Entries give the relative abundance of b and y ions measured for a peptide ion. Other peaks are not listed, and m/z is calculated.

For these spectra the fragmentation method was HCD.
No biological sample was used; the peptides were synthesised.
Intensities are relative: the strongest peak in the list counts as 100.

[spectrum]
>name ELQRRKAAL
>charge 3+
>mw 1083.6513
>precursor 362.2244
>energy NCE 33
ProductMz	rel. int.	assignment
132.102	100	y1
477.286	66	b8++
406.248	60	b6++
421.770	57	y7++
441.767	44	b7++
478.312	40	y8++
203.139	19	y2

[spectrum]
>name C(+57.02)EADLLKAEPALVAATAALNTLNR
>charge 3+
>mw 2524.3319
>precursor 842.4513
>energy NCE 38
ProductMz	rel. int.	assignment
801.458	100	y7
973.543	68	y9
872.495	55	y8
617.337	53	y5
730.421	53	y6
1115.617	52	y11
1044.580	40	y10
175.119	36	y1
290.081	23	b2
1030.487	23	b9
289.162	22	y2
1062.554	20	b21++
503.294	15	y4
1198.577	11	b11
476.145	11	b4
1311.661	11	b12
402.246	9	y3
656.334	8	b12++

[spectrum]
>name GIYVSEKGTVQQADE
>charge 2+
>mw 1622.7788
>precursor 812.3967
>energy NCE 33
ProductMz	rel. int.	assignment
334.176	100	b3
263.087	47	y2
148.060	37	y1
1191.549	25	y11
171.113	22	b2
1034.552	14	b10
935.483	14	b9
433.245	13	b4
462.183	12	y4
334.124	12	y3
1162.610	11	b11
1290.617	11	y12
975.474	10	y9
834.436	8	b8
1104.517	8	y10
520.277	7	b5
590.242	7	y5
649.319	6	b6
645.838	4	b12++
777.414	3	b7
681.357	3	b13++
1453.681	3	y13
738.870	3	b14++
581.809	2	b11++
689.310	2	y6
596.278	2	y11++

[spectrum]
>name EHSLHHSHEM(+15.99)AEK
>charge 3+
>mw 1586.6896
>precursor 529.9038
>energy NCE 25
ProductMz	rel. int.	assignment
661.301	100	y11++
267.109	37	b2
721.299	35	b12++
492.714	24	y8++
760.329	20	y6
617.785	13	y10++
424.184	10	y7++
561.243	10	y9++
147.113	7	y1

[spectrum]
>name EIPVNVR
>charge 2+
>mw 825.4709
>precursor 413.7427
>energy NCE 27
ProductMz	rel. int.	assignment
292.679	100	y5++
584.352	82	y5
388.230	23	y3
487.299	15	y4
243.134	6	b2
175.119	4	y1
697.436	2	y6
274.187	2	y2

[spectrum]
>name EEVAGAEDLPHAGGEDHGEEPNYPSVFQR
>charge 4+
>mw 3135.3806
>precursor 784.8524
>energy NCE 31
ProductMz	rel. int.	assignment
733.399	100	y6
1107.558	86	y9
1111.996	76	y20++
259.092	75	b2
994.940	25	y18++
801.326	21	b8
896.462	19	y7
959.422	18	y17++
927.083	18	y26+++
1422.665	17	y12
636.346	17	y5
1236.601	17	y10
903.404	16	y25+++
1063.470	16	y19++
358.161	16	b3
554.283	14	y9++
450.246	11	y3
367.203	11	y6++
741.667	11	y20+++
1010.505	10	y8
780.365	10	y13++
175.119	9	y1
557.257	8	b6
486.219	8	b5
709.316	7	y19+++
1365.643	7	y11
549.314	6	y4
1226.052	6	y22++
1559.724	5	y13
884.397	5	y24+++
1168.538	5	y21++
860.718	4	y23+++
709.635	4	b21+++
429.198	4	b4
886.380	4	b18++
303.178	3	y2
448.735	3	y7++
950.901	3	b19++
817.703	2	y22+++
960.106	2	y27+++
1354.602	2	y25++
779.361	2	y21+++
1917.836	2	y17
1462.645	2	b15
930.911	1	y16++
1290.573	1	y23++
914.410	1	b9

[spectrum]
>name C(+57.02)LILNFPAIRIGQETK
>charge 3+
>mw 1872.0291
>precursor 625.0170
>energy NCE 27
ProductMz	rel. int.	assignment
800.464	100	y14++
743.922	84	y13++
274.122	48	b2
687.380	46	y12++
387.206	24	b3
556.825	18	y10++
630.359	14	y11++
1112.642	10	y10
147.113	9	y1
831.468	6	y7
248.160	5	y2
857.007	5	y15++
500.290	4	b4
675.367	2	y6
1015.589	2	y9
562.283	2	y5
656.384	1	b11++
944.552	1	y8
377.203	1	y3
761.401	1	b6
614.333	1	b5

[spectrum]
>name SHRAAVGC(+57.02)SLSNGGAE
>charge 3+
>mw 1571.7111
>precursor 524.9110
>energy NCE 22
ProductMz	rel. int.	assignment
713.336	100	b15++
677.818	96	b14++
148.060	54	y1
649.307	17	b13++
219.098	16	y2
620.796	10	b12++
563.775	7	b11++
520.259	6	b10++
1039.510	3	b10
463.717	3	b9++
622.342	2	b6
523.274	1	b5
333.140	1	y4

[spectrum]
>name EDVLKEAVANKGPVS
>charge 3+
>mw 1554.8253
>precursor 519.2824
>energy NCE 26
ProductMz	rel. int.	assignment
672.367	100	y7
106.050	56	y1
601.330	46	y6
656.385	25	y13++
606.851	24	y12++
550.309	24	y11++
785.404	23	b7
245.077	14	b2
336.687	11	y7++
725.899	11	b14++
771.436	11	y8
359.193	9	y4
344.145	7	b3
713.899	7	y14++
884.472	7	b8
676.364	7	b13++
487.287	6	y5
386.222	6	y8++
486.261	5	y10++
393.206	5	b7++
842.473	4	y9
205.118	4	y2
302.171	4	y3
627.838	3	b12++
478.258	3	b9++
442.740	3	b8++

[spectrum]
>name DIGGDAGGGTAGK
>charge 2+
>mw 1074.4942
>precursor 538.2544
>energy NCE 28
ProductMz	rel. int.	assignment
847.390	100	y11
229.118	26	b2
547.283	20	y7
618.321	15	y8
790.369	12	y10
733.348	7	y9
286.140	5	b3
490.262	5	y6
204.134	3	y2
343.161	3	b4
424.199	3	y11++
275.171	2	y3
458.188	2	b5
480.741	2	y12++
433.241	2	y5
376.219	1	y4
367.177	1	y9++
147.113	1	y1
586.247	1	b7
801.337	1	b10
643.268	1	b8
395.688	1	y10++
872.374	1	b11
309.664	1	y8++
700.290	1	b9
929.396	1	b12